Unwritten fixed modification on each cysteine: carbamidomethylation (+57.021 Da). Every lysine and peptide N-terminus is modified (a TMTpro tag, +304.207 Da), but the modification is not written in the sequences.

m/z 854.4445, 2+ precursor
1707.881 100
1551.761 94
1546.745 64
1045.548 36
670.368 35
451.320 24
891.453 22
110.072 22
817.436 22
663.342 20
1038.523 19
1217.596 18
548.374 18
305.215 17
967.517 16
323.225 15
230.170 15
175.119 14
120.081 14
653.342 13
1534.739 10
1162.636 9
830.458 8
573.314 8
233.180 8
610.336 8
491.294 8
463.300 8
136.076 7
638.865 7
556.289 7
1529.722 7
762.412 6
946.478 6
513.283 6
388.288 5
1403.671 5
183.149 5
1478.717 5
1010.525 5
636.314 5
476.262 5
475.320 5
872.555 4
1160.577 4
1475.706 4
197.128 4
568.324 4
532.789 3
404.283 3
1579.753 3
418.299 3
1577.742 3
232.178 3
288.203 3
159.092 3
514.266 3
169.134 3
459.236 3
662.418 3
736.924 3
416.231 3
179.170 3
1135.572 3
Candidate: WGDVEFPPPFGR
Conf.: firm, 99%
PTMs: only the fixed ones; Matched intensity: 48%; Cleavages seen: 9 of 11; Protein: ATP-citrate synthase (ACLY, A0A9F2N4B9); Residues: 233-244
Marked peaks:
120.081: Imm-F
159.092: Imm-W
175.119: y1
305.215: cleaved tag
459.236: y4-NH3
463.300: a1
476.262: y4
491.294: b1
556.289: y5-NH3
573.314: y5
653.342: y6-NH3
663.342: b3
670.368: y6
762.412: b4
817.436: y7
891.453: b5
946.478: y8
1010.525: a6
1038.523: b6
1045.548: y9
1135.572: b7
1160.577: y10
1217.596: y11
1707.881: prec

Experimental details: The sample comes from Python bivittatus. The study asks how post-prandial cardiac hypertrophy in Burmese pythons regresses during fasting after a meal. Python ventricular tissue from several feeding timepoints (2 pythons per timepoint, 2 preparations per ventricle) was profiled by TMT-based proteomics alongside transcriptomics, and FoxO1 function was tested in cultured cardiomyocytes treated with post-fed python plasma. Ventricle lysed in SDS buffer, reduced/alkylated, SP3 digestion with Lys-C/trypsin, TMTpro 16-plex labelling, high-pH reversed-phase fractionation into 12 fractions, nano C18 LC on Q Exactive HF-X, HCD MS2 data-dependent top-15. Recorded for this sample: material: heart ventricle tissue; mixed: pooled feeding timepoints (TMT multiplex). Enzymatic digestion was performed using trypsin. Which instrument? Q Exactive HF-X. Fragment m/z values are singly charged equivalents where a charge could be assigned, and as recorded otherwise.